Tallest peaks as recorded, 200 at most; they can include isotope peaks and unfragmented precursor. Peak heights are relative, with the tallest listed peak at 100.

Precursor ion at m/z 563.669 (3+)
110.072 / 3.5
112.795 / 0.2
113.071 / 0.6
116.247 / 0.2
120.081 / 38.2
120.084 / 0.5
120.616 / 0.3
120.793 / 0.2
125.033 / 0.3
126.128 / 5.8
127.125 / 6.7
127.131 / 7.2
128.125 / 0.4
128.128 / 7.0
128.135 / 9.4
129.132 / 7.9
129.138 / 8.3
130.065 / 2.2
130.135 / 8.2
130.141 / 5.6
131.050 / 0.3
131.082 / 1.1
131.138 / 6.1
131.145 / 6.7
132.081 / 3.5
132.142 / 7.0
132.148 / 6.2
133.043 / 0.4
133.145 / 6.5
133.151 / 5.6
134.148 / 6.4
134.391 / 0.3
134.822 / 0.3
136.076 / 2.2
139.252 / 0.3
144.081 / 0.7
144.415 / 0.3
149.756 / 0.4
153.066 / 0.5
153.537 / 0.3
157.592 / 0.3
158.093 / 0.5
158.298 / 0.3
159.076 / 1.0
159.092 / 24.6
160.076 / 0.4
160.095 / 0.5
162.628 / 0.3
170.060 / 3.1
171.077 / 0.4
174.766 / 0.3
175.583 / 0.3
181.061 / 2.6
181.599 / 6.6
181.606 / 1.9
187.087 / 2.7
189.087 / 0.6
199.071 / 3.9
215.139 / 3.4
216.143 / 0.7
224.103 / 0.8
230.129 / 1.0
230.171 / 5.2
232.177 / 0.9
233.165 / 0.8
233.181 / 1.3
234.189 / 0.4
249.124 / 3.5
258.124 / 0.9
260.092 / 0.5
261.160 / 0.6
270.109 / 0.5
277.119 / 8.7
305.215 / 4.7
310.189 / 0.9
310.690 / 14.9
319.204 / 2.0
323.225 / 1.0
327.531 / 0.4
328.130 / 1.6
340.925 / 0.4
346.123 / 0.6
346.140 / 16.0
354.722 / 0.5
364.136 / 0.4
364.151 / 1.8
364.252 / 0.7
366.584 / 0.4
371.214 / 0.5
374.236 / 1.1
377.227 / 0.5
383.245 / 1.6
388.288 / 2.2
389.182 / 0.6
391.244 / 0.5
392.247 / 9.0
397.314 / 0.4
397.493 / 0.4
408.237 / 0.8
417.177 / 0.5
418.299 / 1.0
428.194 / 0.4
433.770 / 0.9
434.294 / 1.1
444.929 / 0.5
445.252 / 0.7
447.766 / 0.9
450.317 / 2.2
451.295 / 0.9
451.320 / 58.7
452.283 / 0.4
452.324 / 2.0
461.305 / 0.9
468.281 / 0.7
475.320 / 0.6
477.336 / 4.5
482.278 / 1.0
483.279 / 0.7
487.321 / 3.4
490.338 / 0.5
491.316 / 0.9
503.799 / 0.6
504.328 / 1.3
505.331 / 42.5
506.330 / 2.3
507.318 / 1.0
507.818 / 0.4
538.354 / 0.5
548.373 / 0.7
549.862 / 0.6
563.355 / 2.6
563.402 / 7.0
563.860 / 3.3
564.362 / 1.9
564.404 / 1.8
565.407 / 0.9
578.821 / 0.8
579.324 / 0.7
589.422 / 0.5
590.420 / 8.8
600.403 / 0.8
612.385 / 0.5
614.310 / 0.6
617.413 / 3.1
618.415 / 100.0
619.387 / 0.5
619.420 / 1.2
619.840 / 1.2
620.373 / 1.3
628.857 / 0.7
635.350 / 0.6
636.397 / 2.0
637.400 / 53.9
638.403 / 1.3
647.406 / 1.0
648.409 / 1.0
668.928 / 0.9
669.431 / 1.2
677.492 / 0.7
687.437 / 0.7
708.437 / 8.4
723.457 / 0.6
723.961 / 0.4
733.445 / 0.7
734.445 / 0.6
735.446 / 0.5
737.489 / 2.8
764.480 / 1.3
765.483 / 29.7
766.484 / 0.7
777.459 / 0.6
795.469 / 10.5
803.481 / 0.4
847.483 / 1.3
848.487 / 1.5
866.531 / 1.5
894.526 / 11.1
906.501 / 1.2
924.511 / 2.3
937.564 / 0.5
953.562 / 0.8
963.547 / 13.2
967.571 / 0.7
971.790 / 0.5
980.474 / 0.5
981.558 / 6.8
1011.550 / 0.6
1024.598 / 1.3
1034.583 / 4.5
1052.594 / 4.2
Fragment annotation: 451.32 [y1 +K[TMTpro]], 637.40 [y2 +W], 319.20 [y2++], 708.44 [y3 +A], 354.72 [y3++], 795.47 [y4 +S], 924.51 [y5 +E], 392.25 [b1 +[TMTpro]-S], 505.33 [b2 +L], 618.42 [b3 +I], 765.48 [b4 +F], 894.53 [b5 +E], 981.56 [b6 +S], 1052.59 [b7 +A], 434.29 [y1-NH3], 619.39 [y2-H2O], 620.37 [y2-NH3], 310.69 [y2-NH3++], 777.46 [y4-H2O], 906.50 [y5-H2O], 487.32 [b2-H2O], 600.40 [b3-H2O], 963.55 [b6-H2O], 1034.58 [b7-H2O], 364.25 [a1], 477.34 [a2], 590.42 [a3], 737.49 [a4], 866.53 [a5], 953.56 [a6], 1024.60 [a7], 131.08 [SA-CO internal], 159.08 [SA internal], 230.13 [AW-CO internal], 233.17 [IF-CO internal], 249.12 [FE-CO internal], 258.12 [AW internal], 261.16 [IF internal], 277.12 [FE internal], 346.14 [FES-H2O internal], 364.15 [FES internal], 120.08 [imm(F)], 159.09 [imm(W)], 305.22 [whole tag], 126.13 [reporter ion], 127.13 [reporter ion], 127.13 [reporter ion], 128.13 [reporter ion], 128.13 [reporter ion], 128.14 [reporter ion], 129.13 [reporter ion], 129.14 [reporter ion], 130.14 [reporter ion], 130.14 [reporter ion], 131.14 [reporter ion], 131.15 [reporter ion], 132.14 [reporter ion], 132.15 [reporter ion], 133.15 [reporter ion], 133.15 [reporter ion], 134.15 [reporter ion], 160.10 [imm(W) isotope], 452.32 [y1 isotope], 506.33 [b2 isotope], 619.42 [b3 isotope], 638.40 [y2 isotope], 766.48 [b4 isotope]
Best match: [TMTpro]-SLIFESAWK[TMTpro]
Estimated confidence: confident, 99%
PTMs: a TMTpro tag on the N-terminus and a TMTpro tag on K9
Monoisotopic mass: 1687.9794 Da
Cleavages seen: 8 of 8
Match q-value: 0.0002
Protein: TRAF3-interacting protein 1 (Traf3ip1, Q149C2)
Position in protein: 499-507
Species: Mus musculus
Precursor neutral mass: 1687.985 Da
Order not shown by the fragments: none

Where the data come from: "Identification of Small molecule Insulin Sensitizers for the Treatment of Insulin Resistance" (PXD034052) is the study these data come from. Species sampled: Mus musculus. The study develops a luminescence-based high-throughput assay for GLUT4 translocation and identifies a small-molecule insulin sensitizer that acts through Unc119 proteins, independently of PPAR. Proteomics samples were TMTpro 16-plex labelled, pooled and fractionated, so each run holds a mix of conditions. Sample details: multiplex: pooled TMTpro-16plex channels of mixed experimental conditions. The peptides result from digestion with trypsin. Instrument: Orbitrap Eclipse, HCD.